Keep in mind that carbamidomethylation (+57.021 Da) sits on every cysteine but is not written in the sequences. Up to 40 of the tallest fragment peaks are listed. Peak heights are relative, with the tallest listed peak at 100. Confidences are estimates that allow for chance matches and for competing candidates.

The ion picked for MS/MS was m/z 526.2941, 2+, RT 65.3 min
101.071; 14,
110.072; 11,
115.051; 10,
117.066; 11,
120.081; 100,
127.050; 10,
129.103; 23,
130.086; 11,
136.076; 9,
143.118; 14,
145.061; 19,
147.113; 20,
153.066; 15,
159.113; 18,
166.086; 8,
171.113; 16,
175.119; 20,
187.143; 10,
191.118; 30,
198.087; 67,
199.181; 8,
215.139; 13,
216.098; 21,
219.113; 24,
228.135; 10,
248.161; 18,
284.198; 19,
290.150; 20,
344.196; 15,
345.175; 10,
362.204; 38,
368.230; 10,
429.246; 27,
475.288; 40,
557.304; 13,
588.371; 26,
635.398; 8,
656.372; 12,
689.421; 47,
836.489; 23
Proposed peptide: GSAFTIINTK [99%]
Modified residues: none
Elemental formula: C47H78N12O15
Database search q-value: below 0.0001
Fragment assignments:
- a2, 117.066
- immonium F, 120.081
- b2-H2O, 127.050
- y1-H2O, 129.103
- y1-NH3, 130.086
- b2, 145.061
- y1, 147.113
- internal TI-CO, 187.143
- internal AF-CO, 191.118
- b3-H2O, 198.087
- internal TI, 215.139
- b3, 216.098
- internal AF, 219.113
- internal IN, 228.135
- y2, 248.161
- y3-H2O, 344.196
- y3-NH3, 345.175
- y3, 362.204
- y4, 475.288
- y5, 588.371
- y6, 689.421
- y7, 836.489

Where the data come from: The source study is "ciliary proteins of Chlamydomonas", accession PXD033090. The sample derives from Chlamydomonas reinhardtii. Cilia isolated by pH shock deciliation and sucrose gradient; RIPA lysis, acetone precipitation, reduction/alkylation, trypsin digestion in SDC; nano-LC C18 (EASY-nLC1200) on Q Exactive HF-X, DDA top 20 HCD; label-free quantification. Experimental condition: strain: 21gr (CC-1690, mt+); genotype: wild type; material: cilia. Cleavage enzyme: trypsin. Fragmentation method: HCD.